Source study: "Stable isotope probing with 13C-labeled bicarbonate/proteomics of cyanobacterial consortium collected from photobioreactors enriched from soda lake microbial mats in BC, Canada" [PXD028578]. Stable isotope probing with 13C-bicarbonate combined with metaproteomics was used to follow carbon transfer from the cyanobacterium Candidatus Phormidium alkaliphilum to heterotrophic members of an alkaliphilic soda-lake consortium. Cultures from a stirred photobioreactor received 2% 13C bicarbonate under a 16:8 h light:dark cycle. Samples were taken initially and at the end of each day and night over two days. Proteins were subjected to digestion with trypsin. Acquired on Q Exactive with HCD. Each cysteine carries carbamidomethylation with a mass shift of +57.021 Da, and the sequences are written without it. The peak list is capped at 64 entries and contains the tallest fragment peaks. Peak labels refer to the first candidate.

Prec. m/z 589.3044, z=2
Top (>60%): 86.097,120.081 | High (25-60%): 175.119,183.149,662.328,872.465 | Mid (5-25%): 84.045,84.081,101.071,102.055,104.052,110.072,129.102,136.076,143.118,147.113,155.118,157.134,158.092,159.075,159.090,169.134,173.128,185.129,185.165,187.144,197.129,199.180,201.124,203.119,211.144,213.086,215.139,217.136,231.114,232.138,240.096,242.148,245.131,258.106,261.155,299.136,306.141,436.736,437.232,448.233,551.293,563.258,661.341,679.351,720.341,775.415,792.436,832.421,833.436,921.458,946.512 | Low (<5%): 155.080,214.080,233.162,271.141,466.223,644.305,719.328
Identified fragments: 175.119 y1 +R, 448.233 y4 +AAM, 563.258 y5 +D, 662.328 y6 +V, 775.415 y7 +I, 436.736 y8++ +P, 159.075 b2 +TG, 306.141 b3 +F, 872.465 b9, 158.092 y1-NH3, 183.149 internal-PI-CO, 211.144 internal-PI, 258.106 internal-DAA, 86.097 immonium L/I, 104.052 immonium M, 120.081 immonium F
First choice: TGFPIVDAAMR
Estimated probability: 99%
Other possibilities: -
Mods: none; Elemental formula: C52H84N14O15S; Precursor error: -1.6 ppm; Measured neutral mass: 1176.594 Da